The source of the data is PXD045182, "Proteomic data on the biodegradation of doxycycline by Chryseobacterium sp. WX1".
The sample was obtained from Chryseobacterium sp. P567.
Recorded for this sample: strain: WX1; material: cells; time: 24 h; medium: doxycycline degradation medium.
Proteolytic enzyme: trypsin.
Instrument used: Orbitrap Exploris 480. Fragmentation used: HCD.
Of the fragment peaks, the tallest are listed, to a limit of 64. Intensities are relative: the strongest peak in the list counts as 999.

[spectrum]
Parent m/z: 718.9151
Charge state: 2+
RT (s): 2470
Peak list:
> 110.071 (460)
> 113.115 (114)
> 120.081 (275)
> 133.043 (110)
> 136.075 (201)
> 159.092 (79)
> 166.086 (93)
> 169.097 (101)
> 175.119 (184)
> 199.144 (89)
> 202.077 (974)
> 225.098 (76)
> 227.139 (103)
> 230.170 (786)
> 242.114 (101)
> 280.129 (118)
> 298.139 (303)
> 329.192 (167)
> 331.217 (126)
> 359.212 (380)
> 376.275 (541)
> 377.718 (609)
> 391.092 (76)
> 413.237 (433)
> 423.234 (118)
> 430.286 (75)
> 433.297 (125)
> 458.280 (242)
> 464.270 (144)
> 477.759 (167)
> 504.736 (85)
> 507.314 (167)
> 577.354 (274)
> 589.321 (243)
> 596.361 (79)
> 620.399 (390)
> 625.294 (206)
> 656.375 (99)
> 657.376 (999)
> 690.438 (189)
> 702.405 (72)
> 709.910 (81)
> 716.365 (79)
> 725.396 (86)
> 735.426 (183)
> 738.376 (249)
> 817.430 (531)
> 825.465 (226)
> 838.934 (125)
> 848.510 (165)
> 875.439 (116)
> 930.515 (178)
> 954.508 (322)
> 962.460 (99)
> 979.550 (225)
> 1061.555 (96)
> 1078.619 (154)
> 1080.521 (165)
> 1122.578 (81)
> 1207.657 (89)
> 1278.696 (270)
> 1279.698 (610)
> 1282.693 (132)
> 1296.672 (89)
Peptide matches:
1. (tmt)-EVMLDLMK(tmt), probability 0.99
Modified residues: a TMT 6/10/11-plex tag on the N-terminus and a TMT 6/10/11-plex tag on K8; Chemical formula: C58[13C]8H115N11[15N]2O17S2; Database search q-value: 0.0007; Stretches of unproven order: none
Identified fragments: y1 376.275 | y2 507.314 | y3 620.399 | y4 735.426 | y5 848.510 | y6 979.550 | y7 1078.619 | b1 359.212 | b2 458.280 | b3 589.321 | b4 702.405 | b5 817.430 | b6 930.515 | b7 1061.555 | a1 331.217 | a2 430.286 | prec-H2O++ 709.910 | whole tag 230.170